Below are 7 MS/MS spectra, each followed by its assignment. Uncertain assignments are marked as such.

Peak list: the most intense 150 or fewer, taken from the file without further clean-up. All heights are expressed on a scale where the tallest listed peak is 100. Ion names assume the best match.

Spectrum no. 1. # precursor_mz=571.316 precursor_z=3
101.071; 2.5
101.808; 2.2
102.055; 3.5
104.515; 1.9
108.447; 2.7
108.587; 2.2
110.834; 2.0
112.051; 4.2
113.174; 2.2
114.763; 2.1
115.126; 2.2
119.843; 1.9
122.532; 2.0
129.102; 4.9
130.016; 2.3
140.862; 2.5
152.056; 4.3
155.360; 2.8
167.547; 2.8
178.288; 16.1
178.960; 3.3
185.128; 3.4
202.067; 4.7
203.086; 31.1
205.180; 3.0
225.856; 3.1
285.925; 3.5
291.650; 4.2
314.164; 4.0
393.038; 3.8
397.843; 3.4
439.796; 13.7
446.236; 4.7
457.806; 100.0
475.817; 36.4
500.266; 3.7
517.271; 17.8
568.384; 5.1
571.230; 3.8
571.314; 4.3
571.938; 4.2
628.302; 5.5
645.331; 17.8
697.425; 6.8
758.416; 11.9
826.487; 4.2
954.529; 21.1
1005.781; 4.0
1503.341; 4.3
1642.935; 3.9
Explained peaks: 954.53 [b(8)] | 517.27 [y(5)] | 645.33 [y(6)] | 758.42 [y(7)] | 697.43 [b(6)] | 628.30 [y(6)-NH3] | 568.38 [b(5)] | 129.10 [y(1)-H2O] | 446.24 [y(4)] | 571.31 [precursor³⁺] | 102.06 [E immonium] | 101.07 [Q immonium]
Best candidate: KVINLEQELQAANNK
Est. probability: 90%
Competing matches: -
Share of listed intensity explained: 26%; Order not shown by the fragments: K1-L5, Q7-E8, A12-K15

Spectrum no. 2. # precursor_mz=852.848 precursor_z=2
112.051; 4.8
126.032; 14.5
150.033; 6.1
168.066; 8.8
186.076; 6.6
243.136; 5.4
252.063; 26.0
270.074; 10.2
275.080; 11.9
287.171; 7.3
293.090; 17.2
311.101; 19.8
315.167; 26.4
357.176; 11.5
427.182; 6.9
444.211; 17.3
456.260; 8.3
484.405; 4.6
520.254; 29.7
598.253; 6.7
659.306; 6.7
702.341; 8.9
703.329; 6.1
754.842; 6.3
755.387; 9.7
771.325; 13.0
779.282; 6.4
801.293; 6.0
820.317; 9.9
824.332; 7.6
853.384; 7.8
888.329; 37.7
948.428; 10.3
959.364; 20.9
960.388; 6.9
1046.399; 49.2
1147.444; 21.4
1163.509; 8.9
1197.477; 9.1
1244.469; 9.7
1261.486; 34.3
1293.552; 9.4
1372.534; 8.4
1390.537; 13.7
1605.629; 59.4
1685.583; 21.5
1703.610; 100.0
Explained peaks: 1046.40 [y(9)] | 888.33 [y(7)] | 1261.49 [y(11)] | 520.25 [y(4)] | 315.17 [b(3)] | 1147.44 [y(10)] | 959.36 [y(8)] | 444.21 [b(4)] | 1390.54 [y(12)] | 357.18 [internal NIE] | 948.43 [y(9)-H3PO4] | 1244.47 [y(11)-NH3] | 1163.51 [y(11)-H3PO4] | 1372.53 [y(12)-H2O] | 456.26 [y(4)-CH4SO] | 824.33 [y(7)-CH4SO] | 287.17 [a(3)] | 427.18 [b(4)-NH3] | 659.31 [b(6)] | 703.33 [y(6)-H3PO4] | 801.29 [y(6)] | 243.14 [internal IE]
Best candidate: SNIENTSASNS(+79.97)PTM(+15.99)R
Est. probability: 98%
Competing matches: -
Share of listed intensity explained: 47%; Order not shown by the fragments: S1-I3, N10-S11, P12-R15

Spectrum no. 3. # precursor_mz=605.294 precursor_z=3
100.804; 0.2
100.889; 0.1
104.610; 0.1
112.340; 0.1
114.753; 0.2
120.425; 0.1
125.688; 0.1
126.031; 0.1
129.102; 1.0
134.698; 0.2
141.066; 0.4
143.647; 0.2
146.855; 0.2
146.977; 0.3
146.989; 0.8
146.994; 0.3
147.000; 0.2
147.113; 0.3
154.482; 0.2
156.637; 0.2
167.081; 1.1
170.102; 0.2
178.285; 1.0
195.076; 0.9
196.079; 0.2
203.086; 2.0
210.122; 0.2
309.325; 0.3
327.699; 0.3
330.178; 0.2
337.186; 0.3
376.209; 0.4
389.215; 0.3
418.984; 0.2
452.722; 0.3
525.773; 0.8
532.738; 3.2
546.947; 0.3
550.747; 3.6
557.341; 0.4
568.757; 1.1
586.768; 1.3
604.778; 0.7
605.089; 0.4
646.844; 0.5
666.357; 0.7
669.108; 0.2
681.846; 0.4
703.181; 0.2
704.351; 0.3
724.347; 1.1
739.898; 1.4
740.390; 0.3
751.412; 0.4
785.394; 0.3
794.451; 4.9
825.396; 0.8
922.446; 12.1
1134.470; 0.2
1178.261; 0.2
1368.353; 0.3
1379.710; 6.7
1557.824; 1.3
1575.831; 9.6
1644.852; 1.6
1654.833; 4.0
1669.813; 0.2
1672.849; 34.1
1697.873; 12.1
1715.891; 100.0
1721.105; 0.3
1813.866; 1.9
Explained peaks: 922.45 [y(9)] | 1575.83 [y(15)] | 1379.71 [y(13)] | 794.45 [b(8)-H3PO4] | 1813.87 [precursor] | 1644.85 [y(16)-H3PO4] | 739.90 [y(14)²⁺] | 1557.82 [y(15)-H2O] | 724.35 [y(7)] | 129.10 [y(1)-H2O] | 825.40 [y(8)] | 525.77 [y(10)²⁺] | 666.36 [b(7)-H3PO4] | 646.84 [y(12)²⁺] | 141.07 [b(2)-H3PO4] | 681.85 [y(13)-NH3²⁺] | 785.39 [b(16)-H3PO4²⁺] | 147.11 [y(1)] | 337.19 [b(4)-H3PO4] | 452.72 [y(9)-H2O²⁺]
Best candidate: AS(+79.97)PVSNKKPTTSNSSTK
Est. probability: 90%
Competing matches: -
Share of listed intensity explained: 21%; Order not shown by the fragments: A1-S2, N6-K7, T11-T16

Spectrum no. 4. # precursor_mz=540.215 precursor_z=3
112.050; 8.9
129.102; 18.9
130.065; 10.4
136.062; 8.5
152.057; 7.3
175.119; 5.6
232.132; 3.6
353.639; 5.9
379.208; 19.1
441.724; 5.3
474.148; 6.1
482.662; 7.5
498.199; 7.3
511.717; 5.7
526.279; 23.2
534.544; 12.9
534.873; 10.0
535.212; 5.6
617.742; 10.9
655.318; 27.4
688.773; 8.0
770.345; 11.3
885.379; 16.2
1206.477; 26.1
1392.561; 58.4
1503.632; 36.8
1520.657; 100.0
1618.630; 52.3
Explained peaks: 1392.56 [y(11)-H3PO4] | 1618.63 [precursor] | 655.32 [y(5)] | 1206.48 [y(10)-H3PO4] | 526.28 [y(4)] | 379.21 [y(3)] | 885.38 [y(7)] | 534.54 [precursor-NH3³⁺] | 770.35 [y(6)] | 534.87 [precursor-NH3³⁺ iso1] | 482.66 [b(7)²⁺] | 498.20 [b(8)-H3PO4²⁺] | 474.15 [b(7)-NH3²⁺] | 511.72 [y(8)²⁺] | 175.12 [y(1)] | 535.21 [precursor-NH3³⁺ iso2]
Best candidate: KWS(+79.97)DHDDEFFGR
Est. probability: 99%
Competing matches: -
Share of listed intensity explained: 57%; Order not shown by the fragments: K1-D4, F10-G11

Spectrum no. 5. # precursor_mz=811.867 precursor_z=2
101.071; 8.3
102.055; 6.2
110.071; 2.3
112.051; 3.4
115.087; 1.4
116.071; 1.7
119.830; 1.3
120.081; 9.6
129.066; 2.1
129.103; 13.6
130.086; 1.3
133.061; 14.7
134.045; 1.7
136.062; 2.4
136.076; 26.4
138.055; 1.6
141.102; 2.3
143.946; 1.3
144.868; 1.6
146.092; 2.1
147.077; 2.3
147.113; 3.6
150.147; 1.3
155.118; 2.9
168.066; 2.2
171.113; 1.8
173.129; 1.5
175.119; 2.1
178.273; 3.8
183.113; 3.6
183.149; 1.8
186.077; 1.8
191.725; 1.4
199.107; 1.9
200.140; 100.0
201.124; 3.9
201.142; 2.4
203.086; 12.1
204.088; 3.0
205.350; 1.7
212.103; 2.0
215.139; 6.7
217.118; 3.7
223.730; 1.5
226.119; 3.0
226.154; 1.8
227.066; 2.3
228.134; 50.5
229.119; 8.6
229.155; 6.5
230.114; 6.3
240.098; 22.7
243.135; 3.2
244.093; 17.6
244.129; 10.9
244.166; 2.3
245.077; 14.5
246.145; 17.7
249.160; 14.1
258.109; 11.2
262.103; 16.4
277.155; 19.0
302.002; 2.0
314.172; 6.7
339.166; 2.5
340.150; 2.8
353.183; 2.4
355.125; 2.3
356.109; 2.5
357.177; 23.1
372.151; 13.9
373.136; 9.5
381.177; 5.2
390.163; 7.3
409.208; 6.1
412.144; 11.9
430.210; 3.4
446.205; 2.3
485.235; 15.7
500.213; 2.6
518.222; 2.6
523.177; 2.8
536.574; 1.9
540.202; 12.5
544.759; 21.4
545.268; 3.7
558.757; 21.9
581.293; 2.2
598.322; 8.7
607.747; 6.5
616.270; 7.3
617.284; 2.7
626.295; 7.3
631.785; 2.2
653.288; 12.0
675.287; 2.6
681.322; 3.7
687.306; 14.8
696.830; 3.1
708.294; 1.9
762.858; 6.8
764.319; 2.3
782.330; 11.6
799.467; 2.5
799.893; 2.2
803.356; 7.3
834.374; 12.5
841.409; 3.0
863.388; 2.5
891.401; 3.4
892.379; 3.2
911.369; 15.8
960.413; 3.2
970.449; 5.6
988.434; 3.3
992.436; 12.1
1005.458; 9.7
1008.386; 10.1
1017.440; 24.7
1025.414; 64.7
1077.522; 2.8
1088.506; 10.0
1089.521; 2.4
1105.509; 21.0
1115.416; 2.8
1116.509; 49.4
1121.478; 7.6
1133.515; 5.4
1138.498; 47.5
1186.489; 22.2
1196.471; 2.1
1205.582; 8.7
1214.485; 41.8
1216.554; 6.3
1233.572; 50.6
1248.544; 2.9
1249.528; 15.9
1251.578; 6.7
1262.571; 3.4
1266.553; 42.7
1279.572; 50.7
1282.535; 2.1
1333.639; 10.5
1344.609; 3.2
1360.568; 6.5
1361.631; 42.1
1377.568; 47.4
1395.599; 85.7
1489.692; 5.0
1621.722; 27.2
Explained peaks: 1233.57 [y(11)-H2O] | 1138.50 [y(10)] | 1377.57 [b(13)] | 1361.63 [y(13)-H2O] | 244.09 [b(2)] | 1249.53 [b(12)] | 485.24 [b(5)] | 372.15 [b(4)] | 101.07 [a(1)] | 626.30 [y(11)²⁺] | 803.36 [precursor-NH3²⁺] | 1251.58 [y(11)] | 681.32 [y(13)-H2O²⁺] | 617.28 [y(11)-H2O²⁺] | 355.13 [b(4)-NH3] | 227.07 [b(2)-NH3] | 175.12 [y(1)]
Best candidate: QDGALAT(+79.97)QANAQQAR
Est. probability: 80%
Competing matches: -

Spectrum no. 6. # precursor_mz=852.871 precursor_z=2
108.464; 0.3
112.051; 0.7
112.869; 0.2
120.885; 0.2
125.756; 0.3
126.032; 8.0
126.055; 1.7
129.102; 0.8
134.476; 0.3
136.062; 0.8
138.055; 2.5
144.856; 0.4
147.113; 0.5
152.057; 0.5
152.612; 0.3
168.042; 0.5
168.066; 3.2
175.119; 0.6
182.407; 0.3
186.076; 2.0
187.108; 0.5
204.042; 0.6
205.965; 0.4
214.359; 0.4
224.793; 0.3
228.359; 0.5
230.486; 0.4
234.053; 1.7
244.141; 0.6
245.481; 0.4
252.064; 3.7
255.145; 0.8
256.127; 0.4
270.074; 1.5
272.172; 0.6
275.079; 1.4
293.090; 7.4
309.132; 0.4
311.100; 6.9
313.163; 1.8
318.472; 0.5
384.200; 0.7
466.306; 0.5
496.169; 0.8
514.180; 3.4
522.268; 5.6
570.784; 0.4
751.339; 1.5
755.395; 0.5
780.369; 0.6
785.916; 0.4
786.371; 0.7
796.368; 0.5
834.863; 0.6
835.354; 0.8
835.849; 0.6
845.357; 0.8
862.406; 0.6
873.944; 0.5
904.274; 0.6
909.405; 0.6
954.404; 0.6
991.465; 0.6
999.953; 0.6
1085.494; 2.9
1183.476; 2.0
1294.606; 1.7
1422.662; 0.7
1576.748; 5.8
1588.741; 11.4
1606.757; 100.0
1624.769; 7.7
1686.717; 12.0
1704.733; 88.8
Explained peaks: 1704.73 [precursor] | 522.27 [y(4)] | 1085.49 [b(11)-H3PO4] | 1183.48 [b(11)] | 313.16 [b(3)-H3PO4] | 1294.61 [y(12)] | 751.34 [y(6)] | 255.15 [y(2)-NH3] | 384.20 [b(4)-H3PO4] | 991.47 [y(9)-NH3] | 244.14 [b(2)] | 175.12 [y(1)] | 272.17 [y(2)] | 954.40 [b(9)]
Best candidate: RSS(+79.97)ATNSAVNDYSPR
Est. probability: 30%
Competing matches: RS(+79.97)SATNSAVNDYSPR [25%]
The peaks do not settle the modification site.

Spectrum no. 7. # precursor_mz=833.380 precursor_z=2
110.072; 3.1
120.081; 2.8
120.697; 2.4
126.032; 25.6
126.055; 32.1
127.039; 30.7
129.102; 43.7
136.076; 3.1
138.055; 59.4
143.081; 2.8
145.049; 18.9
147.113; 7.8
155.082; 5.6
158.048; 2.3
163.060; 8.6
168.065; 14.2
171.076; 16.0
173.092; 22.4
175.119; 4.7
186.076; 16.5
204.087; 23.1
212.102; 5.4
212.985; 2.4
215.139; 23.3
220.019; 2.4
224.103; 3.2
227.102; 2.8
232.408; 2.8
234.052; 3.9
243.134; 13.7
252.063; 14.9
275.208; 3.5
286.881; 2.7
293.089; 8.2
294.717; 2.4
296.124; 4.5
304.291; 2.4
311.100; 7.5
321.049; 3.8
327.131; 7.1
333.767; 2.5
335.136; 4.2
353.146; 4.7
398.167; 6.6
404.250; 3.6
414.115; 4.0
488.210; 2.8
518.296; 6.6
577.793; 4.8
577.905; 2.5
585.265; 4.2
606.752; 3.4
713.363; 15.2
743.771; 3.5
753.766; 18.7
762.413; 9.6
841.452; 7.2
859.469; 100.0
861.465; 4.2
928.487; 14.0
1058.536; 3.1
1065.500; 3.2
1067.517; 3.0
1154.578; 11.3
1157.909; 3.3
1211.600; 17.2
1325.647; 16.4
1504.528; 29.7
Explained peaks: 859.47 [y(7)] | 129.10 [y(1)-H2O] | 215.14 [a(2)] | 1211.60 [y(11)-H3PO4] | 1325.65 [y(12)-H3PO4] | 713.36 [internal PPFNEK] | 928.49 [y(8)-H3PO4] | 243.13 [b(2)] | 1154.58 [y(10)-H3PO4] | 762.41 [y(6)] | 147.11 [y(1)] | 841.45 [y(7)-H2O] | 398.17 [internal ENGP] | 518.30 [y(4)] | 577.79 [y(10)-H3PO4²⁺] | 585.27 [internal PPFNE] | 404.25 [y(3)] | 275.21 [y(2)] | 488.21 [internal PFNE] | 120.08 [F immonium]
Best candidate: IENGPES(+79.97)PPFNEKK
Est. probability: 99%
Competing matches: -
Share of listed intensity explained: 41%; Order not shown by the fragments: I1-E2, N3-S7, P9-F10

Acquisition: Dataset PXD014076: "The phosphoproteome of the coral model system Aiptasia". The analysed material came from Exaiptasia diaphana. Urea lysis, FASP trypsin/Lys-C digestion, high pH reversed-phase fractionation, TiO2 phosphopeptide enrichment, nanoLC on C18 with Q Exactive HF (DDA) or Orbitrap Fusion Lumos (DIA). Enzymatic digestion was performed using trypsin. Processing: isotope clusters collapsed and converted to charge 1; other peaks left as measured.